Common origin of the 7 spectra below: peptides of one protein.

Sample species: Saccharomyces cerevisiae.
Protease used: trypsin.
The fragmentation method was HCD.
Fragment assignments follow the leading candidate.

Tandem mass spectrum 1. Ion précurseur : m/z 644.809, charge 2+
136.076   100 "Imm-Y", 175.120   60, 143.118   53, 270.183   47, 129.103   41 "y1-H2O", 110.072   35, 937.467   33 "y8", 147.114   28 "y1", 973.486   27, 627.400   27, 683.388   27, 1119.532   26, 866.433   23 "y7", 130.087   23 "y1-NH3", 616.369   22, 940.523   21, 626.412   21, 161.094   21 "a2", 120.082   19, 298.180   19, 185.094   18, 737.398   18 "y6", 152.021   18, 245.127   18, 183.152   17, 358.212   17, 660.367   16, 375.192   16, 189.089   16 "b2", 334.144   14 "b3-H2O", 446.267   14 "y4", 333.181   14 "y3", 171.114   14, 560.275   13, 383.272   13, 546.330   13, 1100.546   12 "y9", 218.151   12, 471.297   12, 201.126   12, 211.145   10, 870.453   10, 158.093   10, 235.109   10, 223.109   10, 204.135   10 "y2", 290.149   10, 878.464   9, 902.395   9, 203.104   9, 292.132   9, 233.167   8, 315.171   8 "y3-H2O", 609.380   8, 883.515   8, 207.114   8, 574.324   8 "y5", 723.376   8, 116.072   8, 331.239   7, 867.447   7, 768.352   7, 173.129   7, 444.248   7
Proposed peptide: TSYAEYQLEGK, probability 0.99

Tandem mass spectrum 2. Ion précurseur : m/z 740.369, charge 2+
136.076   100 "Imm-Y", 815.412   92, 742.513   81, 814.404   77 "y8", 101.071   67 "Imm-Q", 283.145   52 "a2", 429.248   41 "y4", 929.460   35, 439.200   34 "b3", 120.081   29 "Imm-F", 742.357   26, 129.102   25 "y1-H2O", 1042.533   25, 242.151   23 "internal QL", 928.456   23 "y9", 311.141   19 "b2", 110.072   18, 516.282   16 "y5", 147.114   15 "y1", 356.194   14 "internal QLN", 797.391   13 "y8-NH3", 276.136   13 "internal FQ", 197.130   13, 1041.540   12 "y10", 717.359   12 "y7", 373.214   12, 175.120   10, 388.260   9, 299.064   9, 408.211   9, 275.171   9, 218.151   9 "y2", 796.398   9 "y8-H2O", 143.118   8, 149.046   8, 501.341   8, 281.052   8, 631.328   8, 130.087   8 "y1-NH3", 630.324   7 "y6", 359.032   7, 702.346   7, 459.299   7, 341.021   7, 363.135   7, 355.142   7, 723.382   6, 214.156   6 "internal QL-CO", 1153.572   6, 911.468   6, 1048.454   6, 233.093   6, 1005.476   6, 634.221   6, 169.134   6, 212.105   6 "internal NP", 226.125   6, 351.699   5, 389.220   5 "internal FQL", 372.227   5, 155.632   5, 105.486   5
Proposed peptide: YFQLNPSNSPNAK, probability 0.99

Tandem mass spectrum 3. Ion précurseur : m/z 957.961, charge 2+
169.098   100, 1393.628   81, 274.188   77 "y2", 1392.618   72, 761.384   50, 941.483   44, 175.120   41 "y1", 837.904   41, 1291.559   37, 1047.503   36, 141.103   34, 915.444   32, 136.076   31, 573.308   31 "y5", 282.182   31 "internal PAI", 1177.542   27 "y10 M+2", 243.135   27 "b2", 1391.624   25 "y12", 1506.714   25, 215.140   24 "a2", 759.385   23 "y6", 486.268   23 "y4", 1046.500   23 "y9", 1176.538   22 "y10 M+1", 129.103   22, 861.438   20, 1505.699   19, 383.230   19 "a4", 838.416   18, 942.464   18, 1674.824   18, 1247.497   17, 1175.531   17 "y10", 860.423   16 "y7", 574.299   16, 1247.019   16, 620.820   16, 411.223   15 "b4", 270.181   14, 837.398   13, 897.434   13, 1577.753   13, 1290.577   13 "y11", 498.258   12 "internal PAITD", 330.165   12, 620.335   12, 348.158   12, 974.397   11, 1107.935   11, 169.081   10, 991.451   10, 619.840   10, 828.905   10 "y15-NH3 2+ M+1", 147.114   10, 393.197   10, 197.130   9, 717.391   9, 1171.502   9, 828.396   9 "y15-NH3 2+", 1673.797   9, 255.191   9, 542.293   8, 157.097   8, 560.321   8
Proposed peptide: LEPAITDEGETWSPDVR, probability 0.99

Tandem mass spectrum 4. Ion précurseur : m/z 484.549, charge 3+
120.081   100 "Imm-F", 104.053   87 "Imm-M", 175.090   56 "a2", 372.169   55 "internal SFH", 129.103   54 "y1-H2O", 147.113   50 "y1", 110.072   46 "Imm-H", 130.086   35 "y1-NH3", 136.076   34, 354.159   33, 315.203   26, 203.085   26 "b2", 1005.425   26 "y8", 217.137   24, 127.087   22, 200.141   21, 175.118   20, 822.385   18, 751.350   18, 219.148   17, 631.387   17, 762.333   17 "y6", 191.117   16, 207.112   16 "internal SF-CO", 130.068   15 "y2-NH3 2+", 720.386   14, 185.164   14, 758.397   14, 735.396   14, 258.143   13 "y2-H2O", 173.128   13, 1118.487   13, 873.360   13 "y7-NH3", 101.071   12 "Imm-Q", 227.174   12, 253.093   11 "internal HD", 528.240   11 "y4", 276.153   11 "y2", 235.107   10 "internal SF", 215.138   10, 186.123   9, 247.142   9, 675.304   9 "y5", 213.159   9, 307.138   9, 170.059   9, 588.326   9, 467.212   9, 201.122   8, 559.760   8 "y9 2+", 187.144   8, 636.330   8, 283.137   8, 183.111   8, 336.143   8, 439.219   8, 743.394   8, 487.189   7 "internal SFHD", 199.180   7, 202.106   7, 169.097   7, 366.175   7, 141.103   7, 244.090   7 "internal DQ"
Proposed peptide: MAMLDQSFHDEK, probability 0.99

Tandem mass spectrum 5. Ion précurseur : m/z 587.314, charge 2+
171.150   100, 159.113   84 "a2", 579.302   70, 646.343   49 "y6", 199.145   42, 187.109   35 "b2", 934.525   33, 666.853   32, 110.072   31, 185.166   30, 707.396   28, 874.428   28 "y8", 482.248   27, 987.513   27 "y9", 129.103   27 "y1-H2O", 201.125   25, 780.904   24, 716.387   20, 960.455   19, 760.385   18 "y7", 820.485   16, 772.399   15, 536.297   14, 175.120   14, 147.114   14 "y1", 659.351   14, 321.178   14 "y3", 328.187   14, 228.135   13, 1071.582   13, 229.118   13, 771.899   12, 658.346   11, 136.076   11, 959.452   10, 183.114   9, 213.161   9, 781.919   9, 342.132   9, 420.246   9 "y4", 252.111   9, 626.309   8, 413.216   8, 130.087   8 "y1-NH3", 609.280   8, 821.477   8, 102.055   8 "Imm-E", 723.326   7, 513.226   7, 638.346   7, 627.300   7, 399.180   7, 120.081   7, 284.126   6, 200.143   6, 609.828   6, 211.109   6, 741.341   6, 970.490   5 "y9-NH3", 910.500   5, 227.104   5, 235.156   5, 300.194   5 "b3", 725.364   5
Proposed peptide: SVLNNPEVSSK, probability 0.99

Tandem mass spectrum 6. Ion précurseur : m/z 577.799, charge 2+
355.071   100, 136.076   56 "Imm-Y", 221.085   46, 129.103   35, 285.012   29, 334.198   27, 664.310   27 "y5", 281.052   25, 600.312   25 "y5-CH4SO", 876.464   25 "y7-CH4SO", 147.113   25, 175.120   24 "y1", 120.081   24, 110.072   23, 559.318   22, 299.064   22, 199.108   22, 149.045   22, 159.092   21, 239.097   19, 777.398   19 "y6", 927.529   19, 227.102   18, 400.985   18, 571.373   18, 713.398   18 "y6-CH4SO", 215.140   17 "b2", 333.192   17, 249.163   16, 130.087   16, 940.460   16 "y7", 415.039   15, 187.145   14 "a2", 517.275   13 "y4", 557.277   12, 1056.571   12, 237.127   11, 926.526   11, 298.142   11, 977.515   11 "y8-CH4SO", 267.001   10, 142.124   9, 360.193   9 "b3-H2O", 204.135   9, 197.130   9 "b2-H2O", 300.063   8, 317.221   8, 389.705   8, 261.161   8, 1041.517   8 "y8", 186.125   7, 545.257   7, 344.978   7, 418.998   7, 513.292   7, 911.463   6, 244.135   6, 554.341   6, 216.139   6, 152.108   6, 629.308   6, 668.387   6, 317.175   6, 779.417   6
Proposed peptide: LTYIM[+15.9949]NLDR, probability 0.99

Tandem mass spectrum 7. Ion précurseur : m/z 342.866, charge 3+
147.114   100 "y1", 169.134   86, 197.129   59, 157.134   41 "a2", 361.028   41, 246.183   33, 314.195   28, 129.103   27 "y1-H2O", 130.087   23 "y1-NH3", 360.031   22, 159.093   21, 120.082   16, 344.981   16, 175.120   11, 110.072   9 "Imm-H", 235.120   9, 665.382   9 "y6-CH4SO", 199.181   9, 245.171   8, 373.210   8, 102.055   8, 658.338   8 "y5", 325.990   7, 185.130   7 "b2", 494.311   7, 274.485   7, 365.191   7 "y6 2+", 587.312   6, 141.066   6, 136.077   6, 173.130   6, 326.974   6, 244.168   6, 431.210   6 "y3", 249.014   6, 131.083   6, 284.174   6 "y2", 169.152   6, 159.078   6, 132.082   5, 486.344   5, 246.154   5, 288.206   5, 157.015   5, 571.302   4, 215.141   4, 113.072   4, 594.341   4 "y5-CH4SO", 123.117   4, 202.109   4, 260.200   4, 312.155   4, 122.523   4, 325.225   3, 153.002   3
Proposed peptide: AILANLM[+15.9949]HK, probability 0.99

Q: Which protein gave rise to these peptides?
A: Mitochondrial intermediate peptidase (OCT1, P35999).

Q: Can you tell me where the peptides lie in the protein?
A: LTYIMNLDR (117-125), SVLNNPEVSSK (179-189), AILANLMHK (323-331), TSYAEYQLEGK (332-342), YFQLNPSNSPNAK (407-419), LEPAITDEGETWSPDVR (446-462), MAMLDQSFHDEK (642-653).

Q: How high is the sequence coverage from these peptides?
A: They cover 11% of the protein, 82 of its 772 residues.